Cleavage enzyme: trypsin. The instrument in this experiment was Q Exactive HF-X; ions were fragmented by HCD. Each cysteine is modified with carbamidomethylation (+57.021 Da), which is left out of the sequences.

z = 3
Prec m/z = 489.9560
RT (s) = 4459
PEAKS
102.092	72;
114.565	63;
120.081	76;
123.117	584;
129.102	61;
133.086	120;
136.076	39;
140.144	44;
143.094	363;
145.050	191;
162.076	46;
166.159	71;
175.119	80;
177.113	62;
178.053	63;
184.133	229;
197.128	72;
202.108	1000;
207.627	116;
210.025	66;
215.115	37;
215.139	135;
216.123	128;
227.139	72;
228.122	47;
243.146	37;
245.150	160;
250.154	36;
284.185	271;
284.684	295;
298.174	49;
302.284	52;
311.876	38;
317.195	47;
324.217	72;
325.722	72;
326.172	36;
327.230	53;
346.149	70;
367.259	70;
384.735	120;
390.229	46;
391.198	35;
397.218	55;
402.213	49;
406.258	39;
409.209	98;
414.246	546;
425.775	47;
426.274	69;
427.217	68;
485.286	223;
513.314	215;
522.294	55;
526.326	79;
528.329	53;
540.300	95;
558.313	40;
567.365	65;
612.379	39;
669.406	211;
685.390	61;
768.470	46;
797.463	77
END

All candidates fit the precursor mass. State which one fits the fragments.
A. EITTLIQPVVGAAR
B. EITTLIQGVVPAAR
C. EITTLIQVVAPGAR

B: EITTLIQGVVPAAR. The counts of b and y ions that match are 5 for A, 9 for B and 4 for C.

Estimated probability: 99%
Annotated peaks: 175.12 y1, 207.63 y4^2, 215.14 a2, 317.20 y3, 326.17 b3-18, 397.22 y4-17, 414.25 y4, 427.22 b4-18, 513.31 y5, 540.30 b5-18, 558.31 b5, 612.38 y6, 669.41 y7, 797.46 y8